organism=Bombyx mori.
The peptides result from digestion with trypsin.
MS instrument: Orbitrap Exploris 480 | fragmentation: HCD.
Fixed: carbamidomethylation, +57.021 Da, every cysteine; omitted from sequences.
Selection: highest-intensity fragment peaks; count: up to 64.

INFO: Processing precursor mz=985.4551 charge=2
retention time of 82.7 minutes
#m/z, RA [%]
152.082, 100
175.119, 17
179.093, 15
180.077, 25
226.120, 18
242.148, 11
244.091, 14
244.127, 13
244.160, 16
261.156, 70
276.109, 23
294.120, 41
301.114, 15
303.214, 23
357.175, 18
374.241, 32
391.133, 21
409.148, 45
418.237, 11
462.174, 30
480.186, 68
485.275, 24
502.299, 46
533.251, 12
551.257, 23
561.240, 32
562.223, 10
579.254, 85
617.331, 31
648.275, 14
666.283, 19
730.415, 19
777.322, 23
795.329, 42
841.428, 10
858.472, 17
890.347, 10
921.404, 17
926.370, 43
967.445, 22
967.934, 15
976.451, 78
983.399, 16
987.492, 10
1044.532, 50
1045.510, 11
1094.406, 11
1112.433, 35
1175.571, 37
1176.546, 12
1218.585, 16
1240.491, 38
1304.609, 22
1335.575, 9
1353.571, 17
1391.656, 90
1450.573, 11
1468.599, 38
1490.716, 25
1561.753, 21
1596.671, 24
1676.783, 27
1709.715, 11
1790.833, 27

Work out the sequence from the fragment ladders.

At charge 2+, a precursor m/z of 985.4551 gives a neutral mass of 1968.896 Da.

Take water plus a proton (19.018) as the start and read the y series from the C-terminus:
y2 261.156: +242.138 = a gap (could be E + L/I, or K + N, in either order)
y3 374.241: +113.085 = L/I
y4 502.299: +128.058 = Q
y5 617.331: +115.032 = D
y6 730.415: +113.084 = L/I
y7 858.472: +128.057 = Q
y? 1044.532: +186.060 = a gap (could be W, or A + D, or E + G, in either order)
y? 1175.571: +131.039 = M
y? 1304.609: +129.038 = E
y? 1391.656: +87.047 = S
y? 1490.716: +99.060 = V
y? 1561.753: +71.037 = A
y? 1676.783: +115.030 = D
y? 1790.833: +114.050 = N
Step from the final y ion to the whole peptide (MH+): 179.07 = H with the terminal +42.01

b ladder as read from the N-terminus, with a proton (1.007) as the base:
b1 180.077: +179.070 = H with the terminal +42.01
b2 294.120: +114.043 = N
b3 409.148: +115.028 = D
b4 480.186: +71.038 = A
b5 579.254: +99.068 = V
b6 666.283: +87.029 = S
b7 795.329: +129.046 = E
b8 926.370: +131.041 = M
b9 983.399: +57.029 = G
b10 1112.433: +129.034 = E
b11 1240.491: +128.058 = Q
b12 1353.571: +113.080 = L/I
b13 1468.599: +115.028 = D
b14 1596.671: +128.072 = Q
MH+ - H2O - last b ion: 355.22 = a gap that this step does not resolve

Reading, N- to C-terminus: (+42.01)-HNDAVSEMGEQLDQL[242.138 Da] (unresolved stretches are given as masses). Any L could be I.

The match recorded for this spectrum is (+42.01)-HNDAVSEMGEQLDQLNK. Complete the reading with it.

- NK: calculated 242.138, observed 242.138
Peptide mass: 1968.885 Da (calculated).

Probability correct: 0.90
Annotated peaks: 261.16 (y2); 374.24 (y3); 502.30 (y4); 617.33 (y5); 730.42 (y6); 858.47 (y7); 1044.53 (y9); 1175.57 (y10); 1304.61 (y11); 1391.66 (y12); 1490.72 (y13); 1561.75 (y14); 1676.78 (y15); 1790.83 (y16); 180.08 (b1); 294.12 (b2); 409.15 (b3); 480.19 (b4); 579.25 (b5); 666.28 (b6); 795.33 (b7); 926.37 (b8); 983.40 (b9); 1112.43 (b10); 1240.49 (b11); 1353.57 (b12); 1468.60 (b13); 1596.67 (b14); 244.13 (y2-NH3); 485.28 (y4-NH3); 276.11 (b2-H2O); 391.13 (b3-H2O); 462.17 (b4-H2O); 561.24 (b5-H2O); 562.22 (b5-NH3); 648.28 (b6-H2O); 777.32 (b7-H2O); 1335.58 (b12-H2O); 1450.57 (b13-H2O); 152.08 (a1); 551.26 (a5); 976.45 (parent-H2O++); 242.15 (QL internal); 244.09 (DQ internal); 301.11 (NDA internal); 357.18 (QLD internal)